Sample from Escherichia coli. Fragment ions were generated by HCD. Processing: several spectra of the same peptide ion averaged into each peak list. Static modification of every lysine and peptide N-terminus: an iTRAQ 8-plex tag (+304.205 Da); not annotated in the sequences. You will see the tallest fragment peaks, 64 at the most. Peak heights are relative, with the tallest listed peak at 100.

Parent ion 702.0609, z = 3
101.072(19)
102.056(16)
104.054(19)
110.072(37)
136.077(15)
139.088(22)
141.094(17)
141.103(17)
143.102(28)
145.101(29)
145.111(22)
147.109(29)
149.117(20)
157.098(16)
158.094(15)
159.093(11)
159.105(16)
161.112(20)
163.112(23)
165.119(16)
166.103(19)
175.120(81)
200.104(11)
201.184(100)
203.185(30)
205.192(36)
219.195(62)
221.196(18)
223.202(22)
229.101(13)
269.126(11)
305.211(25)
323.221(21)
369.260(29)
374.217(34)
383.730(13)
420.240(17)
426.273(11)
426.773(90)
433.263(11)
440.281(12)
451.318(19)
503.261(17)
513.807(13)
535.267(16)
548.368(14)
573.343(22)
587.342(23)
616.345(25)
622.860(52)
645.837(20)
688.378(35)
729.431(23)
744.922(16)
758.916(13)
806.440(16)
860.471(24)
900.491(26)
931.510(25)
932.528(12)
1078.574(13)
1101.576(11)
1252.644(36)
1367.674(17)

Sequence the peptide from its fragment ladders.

The precursor is at m/z 702.0609, its charge is 3+, and its neutral mass is 2103.161 Da.

y ions, from the C-terminus, starting at water plus a proton (19.018):
y1 175.120: +156.102 = R
y3 374.217: +199.097 = a gap that fits A + Q (order open)
y4 503.261: +129.044 = E
y5 616.345: +113.084 = L/I
y6 729.431: +113.086 = L/I
y7 860.471: +131.040 = M
y8 931.510: +71.039 = A
y9 1078.574: +147.064 = F
y11 1252.644: +174.070 = a mass that would fit S + S
y12 1367.674: +115.030 = D
What remains between the final y ion and the whole peptide (MH+)? 736.49 = K(+304.21) with the terminal +304.21

Reading, N- to C-terminus: KD(174.070 Da)FAMLLE(199.097 Da)R (unresolved stretches are given as masses). L is written for L/I.

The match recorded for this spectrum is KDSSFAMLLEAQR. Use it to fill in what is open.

174.070 = SS (calculated 174.064)
199.097 = AQ (calculated 199.096)
Whole peptide: calculated 2103.161 Da, measured 2103.161.

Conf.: 0.99
Ion assignments:
101.072 → imm Q
102.056 → imm E
104.054 → imm M
158.094 → y1-NH3
175.120 → y1
305.211 → intact tag
369.260 → b1++
374.217 → y3
426.773 → b2++
503.261 → y4
513.807 → b4++
587.342 → b5++
616.345 → y5
622.860 → b6++
688.378 → b7++
729.431 → y6
744.922 → b8++
860.471 → y7
931.510 → y8
932.528 → y8 M+1
1078.574 → y9
1252.644 → y11
1367.674 → y12